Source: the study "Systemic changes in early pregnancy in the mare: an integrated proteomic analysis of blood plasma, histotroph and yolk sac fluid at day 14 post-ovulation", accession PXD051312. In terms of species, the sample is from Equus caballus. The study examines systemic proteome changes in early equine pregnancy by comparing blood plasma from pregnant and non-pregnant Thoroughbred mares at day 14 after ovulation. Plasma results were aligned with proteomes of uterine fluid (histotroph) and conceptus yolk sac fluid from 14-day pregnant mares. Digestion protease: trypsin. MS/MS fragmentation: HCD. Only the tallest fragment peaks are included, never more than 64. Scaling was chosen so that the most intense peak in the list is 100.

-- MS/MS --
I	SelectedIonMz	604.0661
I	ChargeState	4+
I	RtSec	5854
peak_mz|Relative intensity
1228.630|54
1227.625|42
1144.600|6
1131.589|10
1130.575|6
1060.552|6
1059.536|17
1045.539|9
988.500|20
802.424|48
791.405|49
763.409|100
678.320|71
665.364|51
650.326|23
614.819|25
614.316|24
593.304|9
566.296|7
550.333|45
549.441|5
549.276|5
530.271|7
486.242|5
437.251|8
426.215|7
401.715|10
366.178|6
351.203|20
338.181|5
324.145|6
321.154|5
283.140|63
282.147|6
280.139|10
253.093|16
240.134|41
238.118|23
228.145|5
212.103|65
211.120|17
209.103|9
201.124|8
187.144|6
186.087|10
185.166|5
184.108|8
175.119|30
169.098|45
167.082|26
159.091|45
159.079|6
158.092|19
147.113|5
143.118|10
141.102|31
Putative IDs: {"ARETYGLPNALPAAWHDLVYR": "99%"}
PTMs: none
Chemical formula: C111H165N31O30
Monoisotopic mass: 2412.2339 Da
Mass error: +0.6 ppm
From protein: Sphingomyelin phosphodiesterase (SMPD1, F6PH25)
Location: 734-754
Species: Equus caballus
Precursor neutral mass: 2412.235 Da
Residues the ladder does not order: A1-R2, E3-G6, P8-L11
Assignments: [(141.102, "int(PA-28)"), (158.092, "y1-17"), (159.091, "immonium W"), (169.098, "int(PA)"), (175.119, "y1"), (184.108, "int(PN-28)"), (186.087, "int(NA)"), (211.120, "b2-17"), (212.103, "int(PN)"), (228.145, "b2"), (240.134, "int(PAA)"), (253.093, "int(HD)"), (283.140, "int(PNA)"), (321.154, "y2-17"), (324.145, "int(WH)"), (338.181, "y2"), (366.178, "int(HDL)"), (401.715, "y6(2+)"), (426.215, "int(PAAW)"), (437.251, "y3"), (486.242, "y7-17(2+)"), (530.271, "y8(2+)"), (550.333, "y4"), (614.316, "y10(2+)"), (614.819, "y10(2+)+i"), (650.326, "a6"), (665.364, "y5"), (678.320, "b6"), (763.409, "a7"), (791.405, "b7"), (802.424, "y6"), (988.500, "y7"), (1059.536, "y8"), (1130.575, "y9"), (1227.625, "y10"), (1228.630, "y10+i")]